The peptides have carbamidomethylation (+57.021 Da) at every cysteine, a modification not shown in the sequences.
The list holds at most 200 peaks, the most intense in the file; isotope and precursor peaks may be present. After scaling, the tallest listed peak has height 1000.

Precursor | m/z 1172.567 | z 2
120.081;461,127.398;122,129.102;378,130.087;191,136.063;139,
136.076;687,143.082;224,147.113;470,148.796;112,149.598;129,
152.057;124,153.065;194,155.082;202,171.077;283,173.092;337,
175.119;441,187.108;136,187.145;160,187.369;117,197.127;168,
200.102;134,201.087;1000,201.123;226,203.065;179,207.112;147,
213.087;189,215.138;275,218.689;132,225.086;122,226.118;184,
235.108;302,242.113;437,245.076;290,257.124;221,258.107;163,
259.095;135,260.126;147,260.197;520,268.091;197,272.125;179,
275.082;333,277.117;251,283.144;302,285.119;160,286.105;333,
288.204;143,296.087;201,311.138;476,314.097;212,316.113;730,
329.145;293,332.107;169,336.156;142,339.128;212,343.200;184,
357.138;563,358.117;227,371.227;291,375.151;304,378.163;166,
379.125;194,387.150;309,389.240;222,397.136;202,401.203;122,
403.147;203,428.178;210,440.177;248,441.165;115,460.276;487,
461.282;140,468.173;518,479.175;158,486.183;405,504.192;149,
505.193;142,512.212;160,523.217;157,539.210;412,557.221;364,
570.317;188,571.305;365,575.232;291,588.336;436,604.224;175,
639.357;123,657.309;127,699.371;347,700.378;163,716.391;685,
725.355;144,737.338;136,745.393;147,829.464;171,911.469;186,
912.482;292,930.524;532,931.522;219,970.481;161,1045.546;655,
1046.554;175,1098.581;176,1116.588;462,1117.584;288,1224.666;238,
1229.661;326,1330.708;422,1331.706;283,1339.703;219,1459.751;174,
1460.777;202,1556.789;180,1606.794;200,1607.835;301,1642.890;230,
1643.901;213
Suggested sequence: AEDSTAYFETLADTLQQAEIK
Posterior probability: 99%
Modifications: none
Formula: C102H158N24O39
Calculated monoisotopic mass: 2343.1118 Da
Source protein: endopeptidase La (PMI0783, B4EVD4)
Position in protein: 60-80
Precursor neutral mass: 2343.119 Da
Residues whose order the peaks leave open: A1-E2, Y7-F8
What each peak is: 147.113 = y1; 260.197 = y2; 389.240 = y3; 460.276 = y4; 588.336 = y5; 716.391 = y6; 829.464 = y7; 930.524 = y8; 1045.546 = y9; 1116.588 = y10; 1229.661 = y11; 1330.708 = y12; 1459.751 = y13; 201.087 = b2; 316.113 = b3; 403.147 = b4; 504.192 = b5; 575.232 = b6; 129.102 = y1-H2O; 130.087 = y1-NH3; 371.227 = y3-H2O; 570.317 = y5-H2O; 571.305 = y5-NH3; 699.371 = y6-NH3; 1098.581 = y10-H2O; 486.183 = b5-H2O; 557.221 = b6-H2O; 173.092 = a2; 375.151 = a4; 187.145 = int TL-CO; 197.127 = int TL-H2O; 200.102 = int QA; 203.065 = int DS; 207.112 = int AY-CO; 215.138 = int TL; 235.108 = int AY; 245.076 = int ED; 257.124 = int QQ; 277.117 = int FE; 283.144 = int YF-CO; 311.138 = int YF; 314.097 = int EDS-H2O; 329.145 = int QAE; 332.107 = int EDS; 336.156 = int TAY; 378.163 = int FET; 401.203 = int TLAD; 120.081 = imm. F; 136.076 = imm. Y; 461.282 = y4 13C; 700.378 = y6-NH3 13C; 931.522 = y8 13C; 1046.554 = y9 13C; 1117.584 = y10 13C; 1331.706 = y12 13C

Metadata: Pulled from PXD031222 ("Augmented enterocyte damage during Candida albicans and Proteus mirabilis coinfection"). The study's record names Candida albicans and Proteus mirabilis HI4320. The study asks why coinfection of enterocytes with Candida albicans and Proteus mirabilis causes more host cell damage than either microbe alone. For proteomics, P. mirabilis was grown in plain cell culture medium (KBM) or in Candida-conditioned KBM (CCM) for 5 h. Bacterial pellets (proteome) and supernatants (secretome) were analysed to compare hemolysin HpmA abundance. Experimental condition: strain: HI4320; medium: KBM cell culture medium; treatment: none (unconditioned medium); time: 5 h. Proteolysis: trypsin. Data acquired on Q Exactive HF.